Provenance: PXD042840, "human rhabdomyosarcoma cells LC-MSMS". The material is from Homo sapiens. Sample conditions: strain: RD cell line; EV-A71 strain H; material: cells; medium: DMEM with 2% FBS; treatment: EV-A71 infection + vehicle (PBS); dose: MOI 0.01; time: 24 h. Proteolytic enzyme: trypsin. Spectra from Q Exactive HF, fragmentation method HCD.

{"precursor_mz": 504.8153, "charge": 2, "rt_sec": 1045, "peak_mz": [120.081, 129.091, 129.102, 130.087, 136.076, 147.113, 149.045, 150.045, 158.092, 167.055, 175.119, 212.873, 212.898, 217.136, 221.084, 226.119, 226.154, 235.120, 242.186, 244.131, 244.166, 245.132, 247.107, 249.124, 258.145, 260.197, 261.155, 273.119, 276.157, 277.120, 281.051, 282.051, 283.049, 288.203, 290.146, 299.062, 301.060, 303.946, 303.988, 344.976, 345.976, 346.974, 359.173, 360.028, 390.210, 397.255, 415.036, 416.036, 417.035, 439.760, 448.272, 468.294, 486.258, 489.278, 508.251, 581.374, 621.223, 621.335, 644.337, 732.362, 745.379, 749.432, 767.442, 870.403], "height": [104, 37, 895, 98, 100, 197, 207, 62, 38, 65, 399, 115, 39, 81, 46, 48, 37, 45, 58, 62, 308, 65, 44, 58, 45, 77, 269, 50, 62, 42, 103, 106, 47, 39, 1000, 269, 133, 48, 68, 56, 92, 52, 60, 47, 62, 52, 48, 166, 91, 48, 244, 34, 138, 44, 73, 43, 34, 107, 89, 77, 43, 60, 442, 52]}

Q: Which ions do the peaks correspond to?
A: y(1)-H2O (129.102) | y(1)-NH3 (130.087) | y(1) (147.113) | b(2) (242.186) | y(2) (260.197) | y(3) (397.255) | y(8)-NH3^2 (439.760) | y(8)^2 (448.272) | y(4) (468.294) | y(5) (581.374) | b(7) (749.432) | y(7) (767.442)

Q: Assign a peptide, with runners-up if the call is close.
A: LKGEIAHLK - confident